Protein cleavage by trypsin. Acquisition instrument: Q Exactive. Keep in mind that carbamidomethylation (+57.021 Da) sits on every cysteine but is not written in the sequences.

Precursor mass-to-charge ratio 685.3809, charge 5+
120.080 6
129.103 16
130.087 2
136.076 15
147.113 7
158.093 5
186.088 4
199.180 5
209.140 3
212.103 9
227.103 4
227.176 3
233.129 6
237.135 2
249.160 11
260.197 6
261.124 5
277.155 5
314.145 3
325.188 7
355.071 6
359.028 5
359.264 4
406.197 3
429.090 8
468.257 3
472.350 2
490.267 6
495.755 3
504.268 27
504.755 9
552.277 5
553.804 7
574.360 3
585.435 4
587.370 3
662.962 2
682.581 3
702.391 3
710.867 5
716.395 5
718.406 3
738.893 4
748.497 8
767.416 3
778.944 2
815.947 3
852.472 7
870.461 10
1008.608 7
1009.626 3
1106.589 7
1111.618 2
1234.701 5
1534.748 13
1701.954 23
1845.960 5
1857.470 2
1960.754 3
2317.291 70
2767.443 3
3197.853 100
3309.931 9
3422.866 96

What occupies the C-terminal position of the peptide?
Lysine, K.

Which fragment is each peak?
147.113 y1, 260.197 y2, 359.264 y3, 472.350 y4, 585.435 y5, 748.497 y6, 1008.608 y8, 1234.701 y10, 1701.954 y14, 2317.291 y19, 186.088 b2, 314.145 b3, 870.461 b8, 504.268 b9++, 1106.589 b10, 553.804 b10++, 129.103 y1-H2O, 130.087 y1-NH3, 495.755 b9-NH3++, 158.093 a2, 3422.866 precursor, 325.188 int(PNI), 468.257 int(KPQN), 136.076 Y immonium

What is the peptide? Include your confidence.
1. NAQLKDSIHVPNIYKPQNKPEPYYLIVLK (confidence 0.99)

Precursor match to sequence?
Referenced to the computed m/z of 685.3825, the error is -2.4 ppm.

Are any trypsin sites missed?
1 (after K5).